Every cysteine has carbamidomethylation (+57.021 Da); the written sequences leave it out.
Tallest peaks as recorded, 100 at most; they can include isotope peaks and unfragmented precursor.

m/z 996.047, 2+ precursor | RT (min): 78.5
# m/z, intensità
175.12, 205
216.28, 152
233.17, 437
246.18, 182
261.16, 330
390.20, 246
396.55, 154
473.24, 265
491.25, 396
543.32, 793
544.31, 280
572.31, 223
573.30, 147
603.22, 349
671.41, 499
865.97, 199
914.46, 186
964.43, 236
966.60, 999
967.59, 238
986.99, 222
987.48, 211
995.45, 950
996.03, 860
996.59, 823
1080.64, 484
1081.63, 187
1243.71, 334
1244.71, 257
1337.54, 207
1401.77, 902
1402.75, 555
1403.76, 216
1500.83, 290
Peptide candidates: {"FIETVGTYNPVVKPAEVK": 0.99}
Theoretical neutral mass: 1990.0775 Da
Share of listed intensity explained: 51%
Cleavages seen: 10 of 17
Taxon: Bacillus atrophaeus
Measured neutral mass: 1990.079 Da
Fragment matches: 966.60 = y9, 1401.77 = y13, 543.32 = y5, 671.41 = y6, 1080.64 = y10, 233.17 = a2, 491.25 = b4, 1243.71 = y11, 261.16 = b2, 1500.83 = y14, 473.24 = b4-H2O, 390.20 = b3, 572.31 = b5-H2O, 865.97 = y16(2+), 246.18 = y2

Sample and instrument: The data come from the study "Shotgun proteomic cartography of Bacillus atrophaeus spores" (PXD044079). The sample was prepared from Bacillus atrophaeus ATCC 9372. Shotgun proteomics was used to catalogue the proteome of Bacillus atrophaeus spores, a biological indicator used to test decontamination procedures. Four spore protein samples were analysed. Experimental condition: strain: ATCC 9372; material: spores; extract: SDS-PAGE single band, trypsin digest. Cleavage enzyme: trypsin. The data come from Q Exactive HF.